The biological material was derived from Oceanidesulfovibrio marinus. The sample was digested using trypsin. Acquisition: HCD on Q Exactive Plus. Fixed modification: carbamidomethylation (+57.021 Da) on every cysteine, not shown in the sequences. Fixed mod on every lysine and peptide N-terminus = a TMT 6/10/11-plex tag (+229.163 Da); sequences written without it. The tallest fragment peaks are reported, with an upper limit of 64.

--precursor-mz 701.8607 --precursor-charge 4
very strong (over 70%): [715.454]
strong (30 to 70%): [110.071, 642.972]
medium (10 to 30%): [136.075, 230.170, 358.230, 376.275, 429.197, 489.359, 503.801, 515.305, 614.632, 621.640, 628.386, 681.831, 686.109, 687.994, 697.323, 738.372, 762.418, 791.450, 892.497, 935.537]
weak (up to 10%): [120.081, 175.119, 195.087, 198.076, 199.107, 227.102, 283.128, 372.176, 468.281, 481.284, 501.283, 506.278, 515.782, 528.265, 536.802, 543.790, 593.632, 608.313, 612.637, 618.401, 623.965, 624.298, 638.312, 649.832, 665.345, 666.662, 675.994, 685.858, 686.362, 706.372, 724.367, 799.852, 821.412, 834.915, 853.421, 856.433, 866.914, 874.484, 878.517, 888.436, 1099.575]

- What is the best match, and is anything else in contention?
  GIDIYTHGEM[+15.9949]IPCHGYPELK (0.99)

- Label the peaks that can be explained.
  y_4: 715.45
imm. H: 110.07
b_15 3+: 642.97
y_4 2+: 358.23
y_1: 376.28
b_11 2+: 738.37
y_2: 489.36
b_3: 515.31
imm. Y: 136.08
b_10 2+: 681.83
b_4: 628.39
y_6: 935.54
b_6: 892.50
tag ion: 230.17
b_16 3+: 697.32
b_5: 791.45
parent-CH4SO 4+ iso1: 686.11
b_13 2+: 866.91
y_3: 618.40
y_9 2+: 665.35
b_9 2+: 608.31
b_14 3+ iso1: 624.30
y_13 2+: 888.44
parent-CH4SO 4+ iso2: 686.36
y_5: 878.52
parent-CH4SO 4+: 685.86
internal HG: 195.09
b_6-H2O: 874.48
b_14 3+: 623.97
internal PE: 227.10
b_8 2+: 543.79
y_7 2+: 536.80
y_14 3+: 638.31
b_7-H2O 2+: 506.28
y_13-CH4SO 2+: 856.43
internal PE-CO: 199.11

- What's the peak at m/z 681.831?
  The identity of the m/z 681.831 peak is b_10 2+: the first 10 residues (GIDIYTHGEM), charge 2+.

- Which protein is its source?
  Hydroxylamine reductase (priS, A0ABX6NGL5), residues 260 to 279 (not unique: other genes encoding it, 1).

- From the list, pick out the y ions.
  y1, y2, y3, y4, y5, y6, y7, y9, y13 and y14.

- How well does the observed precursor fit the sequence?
  The theoretical value, m/z 701.8593, yields a relative error of +2.1 ppm.